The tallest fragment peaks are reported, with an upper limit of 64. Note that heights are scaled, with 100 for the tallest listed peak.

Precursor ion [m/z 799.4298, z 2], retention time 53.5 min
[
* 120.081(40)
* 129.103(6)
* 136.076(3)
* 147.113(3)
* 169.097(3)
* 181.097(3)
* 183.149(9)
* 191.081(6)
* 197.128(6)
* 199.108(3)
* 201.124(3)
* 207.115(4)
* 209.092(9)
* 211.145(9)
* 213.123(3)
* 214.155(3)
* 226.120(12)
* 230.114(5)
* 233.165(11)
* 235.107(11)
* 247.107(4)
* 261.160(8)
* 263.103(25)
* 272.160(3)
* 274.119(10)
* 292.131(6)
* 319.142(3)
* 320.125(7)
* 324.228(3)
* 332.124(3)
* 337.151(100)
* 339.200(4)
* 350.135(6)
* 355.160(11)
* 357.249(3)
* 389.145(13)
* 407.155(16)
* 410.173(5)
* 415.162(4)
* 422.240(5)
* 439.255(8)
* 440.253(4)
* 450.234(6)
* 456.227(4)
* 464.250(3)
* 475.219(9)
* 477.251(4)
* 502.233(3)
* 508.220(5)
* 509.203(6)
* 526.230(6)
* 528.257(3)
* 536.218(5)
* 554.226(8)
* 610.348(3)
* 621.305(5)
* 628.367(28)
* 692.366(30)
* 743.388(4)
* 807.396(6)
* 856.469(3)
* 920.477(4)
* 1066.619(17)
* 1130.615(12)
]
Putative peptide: EPQLPLLDPSM(+15.99)TIK - 90%
Precursor mass error: +1.1 ppm
Cleavages seen: 6 of 13
Neutral mass: 1596.845 Da
Cleavage: one end was not made by the enzyme
Stretches of unproven order: E1-Q3, P5-L6, P9-I13
Annotation:
[
* 120.081(40) <?>
* 129.103(6) <y1-H2O>
* 136.076(3) <?>
* 147.113(3) <y1>
* 169.097(3) <?>
* 181.097(3) <?>
* 183.149(9) <?>
* 191.081(6) <?>
* 197.128(6) <?>
* 199.108(3) <a2>
* 201.124(3) <?>
* 207.115(4) <?>
* 209.092(9) <b2-H2O>
* 211.145(9) <?>
* 213.123(3) <?>
* 214.155(3) <?>
* 226.120(12) <?>
* 230.114(5) <?>
* 233.165(11) <?>
* 235.107(11) <?>
* 247.107(4) <?>
* 261.160(8) <?>
* 263.103(25) <?>
* 272.160(3) <?>
* 274.119(10) <?>
* 292.131(6) <?>
* 319.142(3) <?>
* 320.125(7) <?>
* 324.228(3) <internal-LPL>
* 332.124(3) <?>
* 337.151(100) <b3-H2O>
* 339.200(4) <?>
* 350.135(6) <?>
* 355.160(11) <b3>
* 357.249(3) <?>
* 389.145(13) <?>
* 407.155(16) <?>
* 410.173(5) <?>
* 415.162(4) <?>
* 422.240(5) <?>
* 439.255(8) <internal-PLLD>
* 440.253(4) <?>
* 450.234(6) <b4-H2O>
* 456.227(4) <?>
* 464.250(3) <?>
* 475.219(9) <?>
* 477.251(4) <?>
* 502.233(3) <?>
* 508.220(5) <?>
* 509.203(6) <?>
* 526.230(6) <?>
* 528.257(3) <?>
* 536.218(5) <?>
* 554.226(8) <?>
* 610.348(3) <?>
* 621.305(5) <?>
* 628.367(28) <y6-CH4SO>
* 692.366(30) <y6>
* 743.388(4) <?>
* 807.396(6) <y7>
* 856.469(3) <?>
* 920.477(4) <y8>
* 1066.619(17) <y10-CH4SO>
* 1130.615(12) <y10>
]

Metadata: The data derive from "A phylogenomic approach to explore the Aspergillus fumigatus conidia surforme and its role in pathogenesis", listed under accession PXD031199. Sample details: material: conidial surface peptides (trypsin shaving); medium: potato dextrose agar. The protease here was trypsin. These spectra were measured on Q Exactive HF.